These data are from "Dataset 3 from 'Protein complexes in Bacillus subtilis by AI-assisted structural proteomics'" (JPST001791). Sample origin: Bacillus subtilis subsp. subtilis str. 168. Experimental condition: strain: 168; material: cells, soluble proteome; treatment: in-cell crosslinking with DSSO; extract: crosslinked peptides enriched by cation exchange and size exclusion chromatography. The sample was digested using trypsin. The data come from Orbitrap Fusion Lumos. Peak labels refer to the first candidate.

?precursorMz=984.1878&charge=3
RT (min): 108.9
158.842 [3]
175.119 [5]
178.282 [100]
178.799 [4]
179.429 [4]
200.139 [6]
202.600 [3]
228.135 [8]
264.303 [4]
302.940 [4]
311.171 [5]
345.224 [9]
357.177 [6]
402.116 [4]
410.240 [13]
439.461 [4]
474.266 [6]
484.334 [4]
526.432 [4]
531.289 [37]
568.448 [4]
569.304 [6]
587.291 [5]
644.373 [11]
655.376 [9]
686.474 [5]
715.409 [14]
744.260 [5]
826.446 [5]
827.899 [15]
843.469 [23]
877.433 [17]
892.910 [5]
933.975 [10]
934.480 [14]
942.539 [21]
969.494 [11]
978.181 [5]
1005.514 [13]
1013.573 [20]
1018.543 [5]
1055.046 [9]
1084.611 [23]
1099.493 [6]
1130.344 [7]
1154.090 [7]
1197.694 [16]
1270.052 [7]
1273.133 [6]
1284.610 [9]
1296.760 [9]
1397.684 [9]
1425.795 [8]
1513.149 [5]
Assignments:
531.289 y(5)
843.469 y(8)
1084.611 y(11)
942.539 y(9)
1013.573 y(10)
1197.694 y(12)
715.409 y(7)
410.240 b(4)-H2O
644.373 y(6)
1284.610 b(11)
655.376 b(6)
1397.684 b(12)
1296.760 y(13)
345.224 y(3)
228.135 b(2)
1425.795 y(14)
357.177 int. QVE
200.139 a(2)
474.266 y(4)
1018.543 y(19)-NH3²⁺
826.446 y(8)-NH3
978.181 precursor-H2O³⁺
175.119 y(1)
311.171 b(3)-H2O
Call: NITVQVENEEQLQEVIAAVQALGEGIR (confidence 99%)
PTMs: none
Formula: C126H212N36O45
Calculated monoisotopic mass: 2949.5407 Da
Precursor error: +0.3 ppm
Bonds covered: 17 of 26
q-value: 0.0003
From protein: NAD-dependent malic enzyme 1 (mleA, P54572)
Protein's organism: Bacillus subtilis
Measured neutral mass: 2949.542 Da
Residues the ladder does not order: N1-I2, T3-V6, E7-Q11, G25-I26